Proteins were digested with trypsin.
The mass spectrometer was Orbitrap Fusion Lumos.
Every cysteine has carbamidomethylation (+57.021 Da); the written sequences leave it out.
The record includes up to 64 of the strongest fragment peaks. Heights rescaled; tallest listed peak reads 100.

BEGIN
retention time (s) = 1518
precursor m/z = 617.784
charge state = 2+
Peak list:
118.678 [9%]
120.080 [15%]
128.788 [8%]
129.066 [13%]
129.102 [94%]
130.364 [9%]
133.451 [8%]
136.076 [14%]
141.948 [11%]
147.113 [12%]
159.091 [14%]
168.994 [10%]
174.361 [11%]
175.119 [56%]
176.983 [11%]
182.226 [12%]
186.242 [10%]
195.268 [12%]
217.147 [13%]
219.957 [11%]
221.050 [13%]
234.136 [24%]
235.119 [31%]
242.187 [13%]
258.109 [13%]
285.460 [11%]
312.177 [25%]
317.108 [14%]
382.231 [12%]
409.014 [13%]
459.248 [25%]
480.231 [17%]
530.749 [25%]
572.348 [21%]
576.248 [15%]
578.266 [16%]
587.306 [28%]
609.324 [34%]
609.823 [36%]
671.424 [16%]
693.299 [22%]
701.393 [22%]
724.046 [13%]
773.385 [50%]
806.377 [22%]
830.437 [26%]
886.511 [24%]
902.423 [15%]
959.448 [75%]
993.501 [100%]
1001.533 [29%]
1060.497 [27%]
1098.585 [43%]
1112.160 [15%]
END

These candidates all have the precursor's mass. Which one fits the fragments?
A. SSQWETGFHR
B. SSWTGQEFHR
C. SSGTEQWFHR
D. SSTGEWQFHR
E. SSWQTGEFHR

SSTGEWQFHR, option D. Per candidate, the matched b and y ions number 5 for A, 5 for B, 7 for C, 10 for D and 5 for E.

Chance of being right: 99%
Explained peaks:
175.119  y1
312.177  y2
459.248  y3
587.306  y4
773.385  y5
902.423  y6
959.448  y7
480.231  y7^2
1060.497  y8
530.749  y8^2
258.109  b3-H2O
120.080  immonium F
159.091  immonium W